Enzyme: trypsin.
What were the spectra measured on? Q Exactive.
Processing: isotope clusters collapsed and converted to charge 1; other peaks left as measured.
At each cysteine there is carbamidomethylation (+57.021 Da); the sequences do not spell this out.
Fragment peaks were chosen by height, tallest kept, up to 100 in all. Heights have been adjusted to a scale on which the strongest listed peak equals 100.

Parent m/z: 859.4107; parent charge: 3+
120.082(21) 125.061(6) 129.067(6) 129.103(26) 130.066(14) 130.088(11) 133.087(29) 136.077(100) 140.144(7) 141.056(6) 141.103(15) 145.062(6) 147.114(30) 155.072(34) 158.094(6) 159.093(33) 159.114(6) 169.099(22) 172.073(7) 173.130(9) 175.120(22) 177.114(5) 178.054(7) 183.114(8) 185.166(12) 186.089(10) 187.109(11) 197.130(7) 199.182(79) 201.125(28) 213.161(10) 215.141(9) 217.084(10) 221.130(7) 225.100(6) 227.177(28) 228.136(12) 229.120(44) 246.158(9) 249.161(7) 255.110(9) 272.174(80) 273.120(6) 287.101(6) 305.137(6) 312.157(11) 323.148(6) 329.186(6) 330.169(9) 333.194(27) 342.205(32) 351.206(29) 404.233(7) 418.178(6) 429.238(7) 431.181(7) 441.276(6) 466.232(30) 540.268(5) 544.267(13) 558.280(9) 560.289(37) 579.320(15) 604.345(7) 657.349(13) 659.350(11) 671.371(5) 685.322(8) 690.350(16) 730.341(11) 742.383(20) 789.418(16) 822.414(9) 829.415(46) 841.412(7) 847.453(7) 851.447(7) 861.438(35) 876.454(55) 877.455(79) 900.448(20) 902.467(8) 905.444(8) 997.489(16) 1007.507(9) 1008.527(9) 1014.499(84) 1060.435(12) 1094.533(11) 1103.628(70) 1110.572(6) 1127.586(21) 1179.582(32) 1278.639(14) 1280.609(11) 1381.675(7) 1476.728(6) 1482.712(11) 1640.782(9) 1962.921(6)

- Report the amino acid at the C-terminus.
  Lysine, i.e. K.

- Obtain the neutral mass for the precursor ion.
  Computed: 2575.210 Da. Method: (m/z − 1.00728) × 3.

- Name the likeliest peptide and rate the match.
  VELSEINGDAGSNYINASYIDGFK
How sure: 0.99

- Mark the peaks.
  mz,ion
147.114,y1
351.206,y3
466.232,y4
579.320,y5
742.383,y6
829.415,y7
900.448,y8
1014.499,y9
1127.586,y10
229.120,b2
342.205,b3
429.238,b4
558.280,b5
671.371,b6
129.103,y1-18
130.088,y1-17
333.194,y3-18
540.268,b5-18
201.125,a2
255.110,int NAS-18
273.120,int NAS
287.101,int NGD
312.157,int ELS-18
330.169,int ELS
120.082,immonium F
136.077,immonium Y

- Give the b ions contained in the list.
  b2, b3, b4, b5 and b6.

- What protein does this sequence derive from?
  Receptor-type tyrosine-protein phosphatase C (PTPRC, P08575), residues 694 to 717.

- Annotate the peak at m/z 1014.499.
  The ion y9 gives the peak at m/z 1014.499; it corresponds to the last 9 residues (NASYIDGFK), charge 1+.

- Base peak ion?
  The peak at m/z 136.077 is immonium Y: the immonium ion of tyrosine.